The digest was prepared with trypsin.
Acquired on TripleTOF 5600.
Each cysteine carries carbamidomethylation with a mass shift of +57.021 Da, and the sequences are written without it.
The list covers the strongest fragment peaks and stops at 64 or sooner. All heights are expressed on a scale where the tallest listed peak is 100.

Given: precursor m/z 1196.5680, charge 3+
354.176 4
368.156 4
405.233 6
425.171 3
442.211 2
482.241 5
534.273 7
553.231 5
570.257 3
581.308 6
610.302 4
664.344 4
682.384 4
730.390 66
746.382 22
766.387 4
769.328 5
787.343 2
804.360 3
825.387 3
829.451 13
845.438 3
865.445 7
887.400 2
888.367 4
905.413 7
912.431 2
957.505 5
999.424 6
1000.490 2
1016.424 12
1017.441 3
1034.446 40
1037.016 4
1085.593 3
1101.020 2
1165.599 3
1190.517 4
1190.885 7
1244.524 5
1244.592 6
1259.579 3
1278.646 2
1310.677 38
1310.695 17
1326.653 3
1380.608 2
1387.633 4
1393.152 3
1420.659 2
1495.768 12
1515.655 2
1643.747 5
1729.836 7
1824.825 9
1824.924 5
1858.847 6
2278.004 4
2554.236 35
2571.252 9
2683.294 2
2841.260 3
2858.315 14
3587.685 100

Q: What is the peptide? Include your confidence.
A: {"QQQGQSFTQ(+0.98)PQQQQSQSFGQPQQQVPVEVMR": "99%"}

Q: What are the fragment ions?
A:
int(PQQ) 354.18
b3-NH3+ 368.16
y3+ 405.23
b4-NH3+ 425.17
b4+ 442.21
y4+ 534.27
b5-NH3+ 553.23
b5+ 570.26
int(PQQQV) 581.31
y6+ 730.39
b7-NH3+ 787.34
b7+ 804.36
y7+ 829.45
y15++ 865.45
b8-H2O+ 887.40
b8-NH3+ 888.37
b8+ 905.41
y8+ 957.51
b9-H2O+ 1016.42
b9-NH3+ 1017.44
b9+ 1034.45
y18++ 1037.02
y9+ 1085.59
precursor-NH3+++ 1190.89
b11+ 1259.58
y11+ 1310.70
b12+ 1387.63
y13+ 1495.77
b13+ 1515.66
b14+ 1643.75
y15+ 1729.84
b16+ 1858.85
b20+ 2278.00
y22+ 2554.24
y23+ 2683.29
b25-NH3+ 2841.26
b25+ 2858.32
precursor+ 3587.69

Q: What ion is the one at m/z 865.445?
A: Identity of m/z 865.445: y15++ - the last 15 residues (SFGQPQQQVPVEVMR), charge 2+.

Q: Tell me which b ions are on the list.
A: b4, b5, b7, b8, b9, b11, b12, b13, b14, b16, b20 and b25.

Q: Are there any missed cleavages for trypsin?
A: Zero.

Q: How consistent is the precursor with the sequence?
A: The mass error is -1.0 ppm, as the calculated m/z is 1196.5692.